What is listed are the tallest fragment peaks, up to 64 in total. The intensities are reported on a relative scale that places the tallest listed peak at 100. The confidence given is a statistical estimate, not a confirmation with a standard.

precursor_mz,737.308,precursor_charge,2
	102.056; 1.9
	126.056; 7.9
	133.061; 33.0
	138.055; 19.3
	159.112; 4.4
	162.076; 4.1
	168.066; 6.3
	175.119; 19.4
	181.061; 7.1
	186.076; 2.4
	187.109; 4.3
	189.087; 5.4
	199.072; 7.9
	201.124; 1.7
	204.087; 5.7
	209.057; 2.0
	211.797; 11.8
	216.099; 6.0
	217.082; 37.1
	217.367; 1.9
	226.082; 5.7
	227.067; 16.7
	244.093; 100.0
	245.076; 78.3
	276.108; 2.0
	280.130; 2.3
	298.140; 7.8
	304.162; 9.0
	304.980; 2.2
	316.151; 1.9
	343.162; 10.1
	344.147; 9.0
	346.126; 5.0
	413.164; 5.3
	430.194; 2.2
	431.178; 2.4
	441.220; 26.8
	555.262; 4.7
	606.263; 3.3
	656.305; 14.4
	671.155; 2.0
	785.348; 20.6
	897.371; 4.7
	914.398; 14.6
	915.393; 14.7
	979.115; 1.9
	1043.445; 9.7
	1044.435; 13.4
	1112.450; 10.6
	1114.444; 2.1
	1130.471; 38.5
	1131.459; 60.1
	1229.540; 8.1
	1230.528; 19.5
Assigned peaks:
  175.119 y1
  304.162 y2
  441.220 y3
  555.262 y4
  656.305 y5
  785.348 y6
  914.398 y7
  1043.445 y8
  1130.471 y9
  1229.540 y10
  245.076 b2
  344.147 b3
  431.178 b4
  897.371 y7-NH3
  1112.450 y9-H2O
  606.263 y10-H2O^2
  227.067 b2-H2O
  413.164 b4-H2O
  217.082 a2
  316.151 a3
  159.112 internal VS-CO
  187.109 internal VS
  216.099 internal TN
  346.126 internal SEE
  102.056 immonium E
  915.393 y7 13C
Match: DQ[Deamidated]VSEEETNHER [less likely, 35%]; or none of these [more likely than not, 65%]
Measured neutral mass: 1472.601 Da

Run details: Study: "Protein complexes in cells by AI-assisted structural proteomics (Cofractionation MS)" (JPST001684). Sample organism: Bacillus subtilis subsp. subtilis str. 168. Sample details: strain: 168. Enzymatic digestion was performed using trypsin. Source instrument: Q Exactive.